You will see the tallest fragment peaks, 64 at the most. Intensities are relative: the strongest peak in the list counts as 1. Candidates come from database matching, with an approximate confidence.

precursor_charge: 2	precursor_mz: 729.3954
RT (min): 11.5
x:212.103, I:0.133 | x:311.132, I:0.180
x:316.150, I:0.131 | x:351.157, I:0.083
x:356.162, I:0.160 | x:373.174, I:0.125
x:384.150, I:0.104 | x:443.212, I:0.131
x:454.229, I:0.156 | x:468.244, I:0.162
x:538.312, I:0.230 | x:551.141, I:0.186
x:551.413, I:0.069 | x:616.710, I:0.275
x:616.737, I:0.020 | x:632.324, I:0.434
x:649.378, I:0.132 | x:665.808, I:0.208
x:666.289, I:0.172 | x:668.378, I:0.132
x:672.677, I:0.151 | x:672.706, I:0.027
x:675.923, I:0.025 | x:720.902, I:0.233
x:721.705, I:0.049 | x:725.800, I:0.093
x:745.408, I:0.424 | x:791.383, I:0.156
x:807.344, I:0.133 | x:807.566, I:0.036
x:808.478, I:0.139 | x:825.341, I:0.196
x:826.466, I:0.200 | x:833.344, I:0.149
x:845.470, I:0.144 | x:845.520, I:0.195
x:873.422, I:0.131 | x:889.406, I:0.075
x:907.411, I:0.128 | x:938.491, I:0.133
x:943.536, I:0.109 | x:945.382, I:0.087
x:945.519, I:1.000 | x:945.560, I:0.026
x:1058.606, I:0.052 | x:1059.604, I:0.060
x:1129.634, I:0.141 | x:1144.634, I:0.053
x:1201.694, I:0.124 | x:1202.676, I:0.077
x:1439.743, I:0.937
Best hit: QEAAITVLELNEK (90%)
Modified residues: none
Mass error: -0.7 ppm
Share of listed intensity explained: 30%
Precursor neutral mass: 1456.776 Da
Residues the ladder does not order: Q1-A3, T6-V7, E9-K13
Ions assigned: 945.519 (y8), 632.324 (y5), 745.408 (y6), 826.466 (b8), 311.132 (b3-H2O), 1129.634 (y10), 373.174 (y3-NH3), 1059.604 (y9 isotope), 1058.606 (y9)

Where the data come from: The sample comes from Mus musculus. Digest: trypsin. The instrument used was timsTOF Pro.